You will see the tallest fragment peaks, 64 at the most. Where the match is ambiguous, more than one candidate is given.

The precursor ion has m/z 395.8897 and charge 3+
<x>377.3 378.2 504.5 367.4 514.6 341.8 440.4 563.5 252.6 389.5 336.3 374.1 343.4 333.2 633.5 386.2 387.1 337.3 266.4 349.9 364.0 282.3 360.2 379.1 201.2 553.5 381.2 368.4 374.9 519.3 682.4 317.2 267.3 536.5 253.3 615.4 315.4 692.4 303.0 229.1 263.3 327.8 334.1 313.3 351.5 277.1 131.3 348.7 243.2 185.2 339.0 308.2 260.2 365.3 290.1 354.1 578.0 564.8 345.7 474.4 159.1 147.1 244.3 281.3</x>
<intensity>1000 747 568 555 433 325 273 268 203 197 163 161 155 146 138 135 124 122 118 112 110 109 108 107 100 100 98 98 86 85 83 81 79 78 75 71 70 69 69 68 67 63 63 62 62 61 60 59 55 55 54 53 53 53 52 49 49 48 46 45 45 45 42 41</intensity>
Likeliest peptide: ASPALLEPIM[Oxidation]K - fairly high
Formula: C53H92N12O16S | Calculated mass: 1184.6475 Da | Matched intensity: 25% | Bonds covered: 5 of 10 | Residues whose order the peaks leave open: A1-S2, P3-L5, P8-M10
Identified fragments: 147.1 [y1], 504.5 [y4], 633.5 [y5], 317.2 [y5 2+], 374.1 [y6 2+], 514.6 [y9 2+], 159.1 [b2], 440.4 [b5], 553.5 [b6], 682.4 [b7], 341.8 [b7 2+]

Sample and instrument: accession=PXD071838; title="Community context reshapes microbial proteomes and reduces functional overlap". enzyme=trypsin. MS/MS fragmentation: CID. The fragment scans are low resolution (about ±0.5 m/z).